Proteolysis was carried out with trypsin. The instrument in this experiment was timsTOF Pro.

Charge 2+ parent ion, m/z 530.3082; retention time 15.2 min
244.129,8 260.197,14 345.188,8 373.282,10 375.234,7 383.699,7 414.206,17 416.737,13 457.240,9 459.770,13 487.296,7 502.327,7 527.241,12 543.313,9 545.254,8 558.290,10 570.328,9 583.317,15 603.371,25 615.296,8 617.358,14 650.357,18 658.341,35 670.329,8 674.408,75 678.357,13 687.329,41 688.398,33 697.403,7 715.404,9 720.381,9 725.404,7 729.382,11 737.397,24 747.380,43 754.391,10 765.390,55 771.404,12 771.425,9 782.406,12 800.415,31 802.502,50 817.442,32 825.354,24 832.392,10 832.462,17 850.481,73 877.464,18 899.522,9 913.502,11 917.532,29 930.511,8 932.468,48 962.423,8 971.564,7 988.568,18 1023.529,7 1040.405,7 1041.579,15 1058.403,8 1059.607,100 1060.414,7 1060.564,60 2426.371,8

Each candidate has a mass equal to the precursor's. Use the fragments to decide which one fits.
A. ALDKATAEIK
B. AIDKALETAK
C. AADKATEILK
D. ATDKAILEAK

The peptide is AADKATEILK (C). The matched b and y ions number 4 for A, 2 for B, 13 for C and 3 for D.

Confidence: very strong
Assignments: 260.197 = y2; 373.282 = y3; 502.327 = y4; 603.371 = y5; 674.408 = y6; 802.502 = y7; 917.532 = y8; 988.568 = y9; 457.240 = b5; 558.290 = b6; 687.329 = b7; 800.415 = b8; 913.502 = b9; 899.522 = y8-H2O; 782.406 = b8-H2O; 1059.607 = parent